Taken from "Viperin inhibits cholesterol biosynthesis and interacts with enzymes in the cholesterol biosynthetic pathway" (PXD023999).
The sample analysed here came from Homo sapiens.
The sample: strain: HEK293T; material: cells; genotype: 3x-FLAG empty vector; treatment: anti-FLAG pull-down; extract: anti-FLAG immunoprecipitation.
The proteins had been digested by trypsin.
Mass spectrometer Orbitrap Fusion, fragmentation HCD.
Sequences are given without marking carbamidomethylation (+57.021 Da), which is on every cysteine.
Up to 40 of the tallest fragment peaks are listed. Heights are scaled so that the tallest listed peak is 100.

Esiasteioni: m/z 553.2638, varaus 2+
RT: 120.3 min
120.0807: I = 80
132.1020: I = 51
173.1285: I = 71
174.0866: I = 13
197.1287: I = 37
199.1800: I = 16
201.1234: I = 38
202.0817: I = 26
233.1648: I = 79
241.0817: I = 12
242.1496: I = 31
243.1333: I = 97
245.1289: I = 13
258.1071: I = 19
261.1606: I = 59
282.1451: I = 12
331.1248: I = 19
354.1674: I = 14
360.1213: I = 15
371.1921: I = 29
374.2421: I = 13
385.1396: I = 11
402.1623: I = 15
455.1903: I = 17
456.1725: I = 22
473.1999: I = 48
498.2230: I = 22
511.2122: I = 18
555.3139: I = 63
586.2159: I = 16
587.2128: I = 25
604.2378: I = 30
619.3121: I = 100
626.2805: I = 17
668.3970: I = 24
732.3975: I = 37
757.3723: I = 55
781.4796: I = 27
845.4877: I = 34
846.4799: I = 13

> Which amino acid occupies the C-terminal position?
Leucine or isoleucine, L/I.

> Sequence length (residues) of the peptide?
10 residues long.

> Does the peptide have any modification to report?
Nope.

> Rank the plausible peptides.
{"NSEAAMLQEL": 0.99}

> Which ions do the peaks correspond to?
132.1020: y1
174.0866: a2
202.0817: b2
243.1333: y2-18
331.1248: b3
371.1921: y3-18
385.1396: b4-17
402.1623: b4
455.1903: b5-18
456.1725: b5-17
473.1999: b5
587.2128: b6-17
604.2378: b6

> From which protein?
Protein arginine N-methyltransferase 5 (PRMT5, O14744), residues 102 to 111.

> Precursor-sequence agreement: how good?
Calculated m/z: 553.2633; error: +0.8 ppm.

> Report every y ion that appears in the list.
y1.